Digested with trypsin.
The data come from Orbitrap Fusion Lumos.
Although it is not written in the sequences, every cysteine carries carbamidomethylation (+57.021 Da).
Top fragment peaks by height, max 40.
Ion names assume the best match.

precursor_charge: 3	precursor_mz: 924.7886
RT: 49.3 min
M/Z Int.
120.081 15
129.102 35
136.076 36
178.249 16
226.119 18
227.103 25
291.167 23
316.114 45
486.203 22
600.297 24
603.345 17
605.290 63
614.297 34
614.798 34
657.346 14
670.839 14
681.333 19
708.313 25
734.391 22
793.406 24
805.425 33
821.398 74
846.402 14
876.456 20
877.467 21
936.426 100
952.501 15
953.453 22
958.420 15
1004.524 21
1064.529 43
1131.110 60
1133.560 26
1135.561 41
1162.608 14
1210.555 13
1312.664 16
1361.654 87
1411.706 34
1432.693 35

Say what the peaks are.
291.167 -> y3, 603.345 -> y6, 734.391 -> y7, 805.425 -> y8, 876.456 -> y9, 1004.524 -> y10, 1135.561 -> y11, 1361.654 -> y13, 681.333 -> y13^2, 1432.693 -> y14, 708.313 -> b5, 821.398 -> b6, 936.426 -> b7, 1064.529 -> b8, 614.297 -> b9^2, 670.839 -> b10^2, 1411.706 -> b11, 129.102 -> y1-H2O, 1210.555 -> b9-NH3, 605.290 -> b9-H2O^2, 793.406 -> a6, 227.103 -> int. PE, 486.203 -> int. PEMQ, 136.076 -> imm Y, 614.798 -> b9^2 iso1, 877.467 -> y9 iso1

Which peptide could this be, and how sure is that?
RYQEMIDKYIAPEMQAAMQAIGSK
Posterior probability: 0.99

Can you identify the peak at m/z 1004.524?
The ion observed at m/z 1004.524 is y10. It represents the last 10 residues (QAAMQAIGSK), charge 1+.

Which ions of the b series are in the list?
b5, b6, b7, b8, b9, b10 and b11.

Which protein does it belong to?
YfhO family protein (CTM58_01005, A0A2M8TS86), residues 614 to 637; the same sequence is also encoded elsewhere (other genes: 10).

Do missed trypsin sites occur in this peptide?
2 missed: after R1 and K8.